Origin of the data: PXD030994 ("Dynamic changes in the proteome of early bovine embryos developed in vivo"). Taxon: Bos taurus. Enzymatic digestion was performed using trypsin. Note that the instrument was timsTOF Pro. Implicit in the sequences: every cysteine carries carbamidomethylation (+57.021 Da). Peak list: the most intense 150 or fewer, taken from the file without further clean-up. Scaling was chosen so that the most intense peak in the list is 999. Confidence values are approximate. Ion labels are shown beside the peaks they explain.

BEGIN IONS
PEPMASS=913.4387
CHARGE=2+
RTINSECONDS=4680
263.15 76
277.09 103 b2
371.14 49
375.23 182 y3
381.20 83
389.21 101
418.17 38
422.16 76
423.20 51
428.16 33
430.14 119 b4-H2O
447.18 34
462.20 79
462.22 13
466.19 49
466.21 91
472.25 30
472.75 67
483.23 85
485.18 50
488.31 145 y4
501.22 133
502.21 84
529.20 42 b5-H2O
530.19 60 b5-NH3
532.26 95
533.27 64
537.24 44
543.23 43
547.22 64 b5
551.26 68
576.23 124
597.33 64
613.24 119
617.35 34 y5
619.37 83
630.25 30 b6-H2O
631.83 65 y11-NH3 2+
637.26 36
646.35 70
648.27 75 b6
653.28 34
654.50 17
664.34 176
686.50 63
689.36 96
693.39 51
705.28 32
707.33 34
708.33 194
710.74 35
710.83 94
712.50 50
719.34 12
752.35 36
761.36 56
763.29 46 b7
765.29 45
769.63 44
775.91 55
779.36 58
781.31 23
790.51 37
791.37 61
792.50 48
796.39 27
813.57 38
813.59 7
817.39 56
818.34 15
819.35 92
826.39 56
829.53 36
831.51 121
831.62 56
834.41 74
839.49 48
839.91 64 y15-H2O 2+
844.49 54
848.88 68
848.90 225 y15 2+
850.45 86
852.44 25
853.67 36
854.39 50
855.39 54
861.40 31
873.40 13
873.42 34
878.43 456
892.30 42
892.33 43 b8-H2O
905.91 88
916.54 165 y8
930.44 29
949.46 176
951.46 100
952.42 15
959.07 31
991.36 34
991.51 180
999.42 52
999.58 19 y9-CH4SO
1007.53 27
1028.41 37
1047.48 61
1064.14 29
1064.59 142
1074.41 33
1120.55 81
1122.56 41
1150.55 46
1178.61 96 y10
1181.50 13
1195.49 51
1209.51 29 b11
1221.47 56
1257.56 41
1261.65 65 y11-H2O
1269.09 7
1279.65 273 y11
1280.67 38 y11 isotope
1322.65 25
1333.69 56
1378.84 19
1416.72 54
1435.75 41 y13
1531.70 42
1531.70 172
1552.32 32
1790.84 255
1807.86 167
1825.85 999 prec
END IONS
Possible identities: {"EM[+15.9949]NGVTDM[+15.9949]SLVELLSR": "99%"}
PTMs: oxidation on M2 and oxidation on M8; Precursor mass error: +1.7 ppm; Explained intensity: 30%; Cleavages seen: 10 of 15; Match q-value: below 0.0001; Protein: NACHT, LRR and PYD domains-containing protein 9 (NLRP9, Q288C4); Taxon: Bos taurus; Observed mass: 1824.863 Da